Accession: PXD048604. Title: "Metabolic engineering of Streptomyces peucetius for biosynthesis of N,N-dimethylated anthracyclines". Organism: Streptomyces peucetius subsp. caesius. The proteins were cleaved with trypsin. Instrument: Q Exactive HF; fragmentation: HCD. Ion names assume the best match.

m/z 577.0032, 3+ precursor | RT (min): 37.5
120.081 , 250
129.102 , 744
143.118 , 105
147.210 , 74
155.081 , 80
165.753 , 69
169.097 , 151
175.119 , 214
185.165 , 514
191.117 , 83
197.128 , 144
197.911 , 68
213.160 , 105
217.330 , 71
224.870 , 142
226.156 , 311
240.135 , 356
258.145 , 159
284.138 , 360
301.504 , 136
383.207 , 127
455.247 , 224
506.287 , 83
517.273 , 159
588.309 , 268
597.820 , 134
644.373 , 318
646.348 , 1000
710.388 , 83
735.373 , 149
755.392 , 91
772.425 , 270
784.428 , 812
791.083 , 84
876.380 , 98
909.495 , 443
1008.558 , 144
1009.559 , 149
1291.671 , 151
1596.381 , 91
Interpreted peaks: y11^2 at 646.348, a2 at 185.165, y8 at 909.495, int. PW at 284.138, y6 at 644.373, int. PK at 226.156, y7 at 772.425, y8^2 at 455.247, y1 at 175.119, y11 at 1291.671, y9+i at 1009.559, y9 at 1008.558, int. VP at 197.128, y10^2 at 597.820, int. PWV at 383.207, b2 at 213.160, y7-17 at 755.392, y12^2 at 710.388, y13^3 at 506.287
Peptide candidates:
#1 IVPKPWVHQGELAVR 99%
PTMs: none
Elemental formula: C81H129N23O19
Calculated monoisotopic mass: 1727.9835 Da
Bonds covered: 9 of 14
Residues the ladder does not order: I1-V2, G10-V14